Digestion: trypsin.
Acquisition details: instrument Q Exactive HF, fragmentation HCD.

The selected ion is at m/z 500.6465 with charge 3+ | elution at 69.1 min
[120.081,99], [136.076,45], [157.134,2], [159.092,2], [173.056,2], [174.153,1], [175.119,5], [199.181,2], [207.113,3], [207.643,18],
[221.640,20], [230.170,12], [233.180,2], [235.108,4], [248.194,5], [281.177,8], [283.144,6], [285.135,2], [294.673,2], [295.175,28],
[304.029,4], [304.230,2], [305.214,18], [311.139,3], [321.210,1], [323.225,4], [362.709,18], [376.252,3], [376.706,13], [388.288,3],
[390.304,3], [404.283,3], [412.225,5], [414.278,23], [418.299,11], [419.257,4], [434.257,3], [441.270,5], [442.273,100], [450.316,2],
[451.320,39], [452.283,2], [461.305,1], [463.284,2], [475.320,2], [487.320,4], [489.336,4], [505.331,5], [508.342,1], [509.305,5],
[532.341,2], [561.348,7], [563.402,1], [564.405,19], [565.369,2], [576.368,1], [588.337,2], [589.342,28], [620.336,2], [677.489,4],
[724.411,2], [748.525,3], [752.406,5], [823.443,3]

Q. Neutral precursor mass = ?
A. Taking the proton mass 1.00728 off the m/z and then multiplying by 3 gives 1498.918 Da.

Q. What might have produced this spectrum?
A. [+304.2071]-HFYALLK[+304.2071]
Match probability: 99%

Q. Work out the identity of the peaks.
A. F immonium (120.081), Y immonium (136.076), internal YA-CO (207.113), b1²⁺ (221.640), internal YA (235.108), internal FY-CO (283.144), b2²⁺ (295.175), whole tag (305.214), internal FY (311.139), b3²⁺ (376.706), b4²⁺ (412.225), a1 (414.278), b1 (442.273), y1 (451.320), a2 (561.348), y2 (564.405), b2 (589.342), y3 (677.489), a3 (724.411), y4 (748.525), b3 (752.406), b4 (823.443)

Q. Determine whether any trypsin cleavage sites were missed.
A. None present.

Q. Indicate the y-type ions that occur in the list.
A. y1, y2, y3 and y4.

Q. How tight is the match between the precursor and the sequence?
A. The m/z should be 500.6458 in theory, so the error is +1.3 ppm.

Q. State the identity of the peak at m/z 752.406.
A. The ion observed at m/z 752.406 is b3. It represents the first 3 residues (HFY), charge 1+.